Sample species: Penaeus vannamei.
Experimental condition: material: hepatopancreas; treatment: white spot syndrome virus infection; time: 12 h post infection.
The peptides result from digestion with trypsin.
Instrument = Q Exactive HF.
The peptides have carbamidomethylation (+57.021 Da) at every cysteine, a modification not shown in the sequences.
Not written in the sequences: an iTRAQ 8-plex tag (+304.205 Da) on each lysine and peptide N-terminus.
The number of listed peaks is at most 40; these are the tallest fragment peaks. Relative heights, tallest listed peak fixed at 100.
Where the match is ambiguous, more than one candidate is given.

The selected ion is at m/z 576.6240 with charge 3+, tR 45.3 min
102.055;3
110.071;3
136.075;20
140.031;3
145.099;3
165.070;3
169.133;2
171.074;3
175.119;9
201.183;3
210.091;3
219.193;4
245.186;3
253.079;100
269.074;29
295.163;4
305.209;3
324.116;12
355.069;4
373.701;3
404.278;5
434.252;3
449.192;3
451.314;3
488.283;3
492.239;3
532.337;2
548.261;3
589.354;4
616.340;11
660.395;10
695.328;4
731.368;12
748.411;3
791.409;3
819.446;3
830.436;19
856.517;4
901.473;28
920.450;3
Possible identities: {"EIEDELFVCGGR": "fairly high"}
Monoisotopic mass: 1726.8503 Da
Explained intensity: 9%
Bond coverage: 7 of 11
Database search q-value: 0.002
Organism: Penaeus vannamei
Precursor neutral mass: 1726.850 Da
Order not fixed by the main ion series: I2-D4, C9-G11
Assigned peaks:
ion	m/z
immonium E	102.055
y1	175.119
b1	434.252
y4	449.192
y5	548.261
y6	695.328
b4	791.409
b5	920.450